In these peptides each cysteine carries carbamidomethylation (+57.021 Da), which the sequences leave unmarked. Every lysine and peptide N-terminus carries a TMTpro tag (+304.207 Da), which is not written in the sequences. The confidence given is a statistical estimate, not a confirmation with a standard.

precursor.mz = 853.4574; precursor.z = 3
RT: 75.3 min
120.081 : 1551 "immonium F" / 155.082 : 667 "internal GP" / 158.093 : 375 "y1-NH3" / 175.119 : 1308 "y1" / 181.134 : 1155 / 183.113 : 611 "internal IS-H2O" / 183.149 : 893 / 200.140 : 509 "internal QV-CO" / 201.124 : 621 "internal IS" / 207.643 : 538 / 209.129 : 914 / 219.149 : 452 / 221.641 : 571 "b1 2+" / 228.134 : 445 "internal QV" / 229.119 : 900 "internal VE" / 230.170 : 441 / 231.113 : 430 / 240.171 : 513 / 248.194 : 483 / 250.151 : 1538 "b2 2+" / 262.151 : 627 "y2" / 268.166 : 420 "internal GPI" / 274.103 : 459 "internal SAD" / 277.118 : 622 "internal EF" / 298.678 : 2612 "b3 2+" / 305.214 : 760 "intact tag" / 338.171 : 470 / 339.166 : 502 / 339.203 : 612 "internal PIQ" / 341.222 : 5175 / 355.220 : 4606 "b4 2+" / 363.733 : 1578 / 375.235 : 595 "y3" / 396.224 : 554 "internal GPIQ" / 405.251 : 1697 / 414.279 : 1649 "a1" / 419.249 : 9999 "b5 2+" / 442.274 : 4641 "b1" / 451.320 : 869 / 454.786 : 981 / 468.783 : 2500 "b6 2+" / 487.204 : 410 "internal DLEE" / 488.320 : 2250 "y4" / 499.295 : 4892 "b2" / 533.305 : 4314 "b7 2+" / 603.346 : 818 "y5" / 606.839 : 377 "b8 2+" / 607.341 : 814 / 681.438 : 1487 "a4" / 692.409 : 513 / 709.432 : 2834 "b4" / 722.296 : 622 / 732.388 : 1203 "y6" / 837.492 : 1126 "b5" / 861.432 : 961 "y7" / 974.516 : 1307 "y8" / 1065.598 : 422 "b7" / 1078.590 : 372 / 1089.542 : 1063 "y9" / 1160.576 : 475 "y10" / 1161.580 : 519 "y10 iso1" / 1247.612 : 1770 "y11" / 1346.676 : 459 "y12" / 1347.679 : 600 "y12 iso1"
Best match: HGPIQVEFVSADLEEDIISR
Probability correct: 90%
PTMs: only the fixed ones
Calculated monoisotopic mass: 2557.3349 Da
Mass error: +6.1 ppm
Share of listed intensity explained: 78%
Bonds covered: 19 of 19
Protein match: protein-tyrosine-phosphatase (Ptprm, A0A0G2K8V0)
Observed mass: 2557.350 Da
Stretches of unproven order: none

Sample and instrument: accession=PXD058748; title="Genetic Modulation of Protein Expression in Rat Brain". Source organism: Rattus norvegicus. Recorded for this sample: material: whole brain. The enzyme used for digestion was trypsin. Run on Orbitrap Fusion, fragmented with HCD.